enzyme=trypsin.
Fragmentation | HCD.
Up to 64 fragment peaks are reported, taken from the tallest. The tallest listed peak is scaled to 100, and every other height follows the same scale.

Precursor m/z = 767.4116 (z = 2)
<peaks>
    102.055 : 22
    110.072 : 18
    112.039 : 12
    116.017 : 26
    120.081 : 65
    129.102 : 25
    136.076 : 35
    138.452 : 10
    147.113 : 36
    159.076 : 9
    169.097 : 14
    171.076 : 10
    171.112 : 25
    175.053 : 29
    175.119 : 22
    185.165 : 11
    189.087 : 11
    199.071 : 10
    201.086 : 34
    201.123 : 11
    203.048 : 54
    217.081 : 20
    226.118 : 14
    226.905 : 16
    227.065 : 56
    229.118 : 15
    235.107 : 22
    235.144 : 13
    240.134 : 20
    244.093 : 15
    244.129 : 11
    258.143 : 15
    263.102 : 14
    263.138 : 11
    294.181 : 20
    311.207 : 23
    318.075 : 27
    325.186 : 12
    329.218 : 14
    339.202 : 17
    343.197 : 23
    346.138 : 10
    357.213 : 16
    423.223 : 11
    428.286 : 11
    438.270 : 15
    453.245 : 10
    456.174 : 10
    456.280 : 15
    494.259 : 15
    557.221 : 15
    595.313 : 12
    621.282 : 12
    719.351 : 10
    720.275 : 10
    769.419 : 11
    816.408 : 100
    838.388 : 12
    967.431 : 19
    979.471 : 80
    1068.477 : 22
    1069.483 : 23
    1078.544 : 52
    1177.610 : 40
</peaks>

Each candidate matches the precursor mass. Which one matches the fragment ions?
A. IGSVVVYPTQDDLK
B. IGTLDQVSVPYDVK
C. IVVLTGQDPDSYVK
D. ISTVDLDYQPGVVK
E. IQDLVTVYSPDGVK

A
Tally of matched b and y ions: 10 for A, 2 for B, 1 for C, 3 for D and 1 for E.

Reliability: 0.99
Annotated peaks: 129.102 is y1-H2O, 136.076 is imm(Y), 147.113 is y1, 171.112 is b2, 226.118 is int. GSV-H2O, 240.134 is b3-H2O, 244.129 is int. GSV, 258.143 is b3, 329.218 is a4, 339.202 is b4-H2O, 343.197 is int. GSVV, 357.213 is b4, 428.286 is a5, 438.270 is b5-H2O, 456.280 is b5, 557.221 is int. PTQDD, 719.351 is y6, 816.408 is y7, 979.471 is y8, 1078.544 is y9, 1177.610 is y10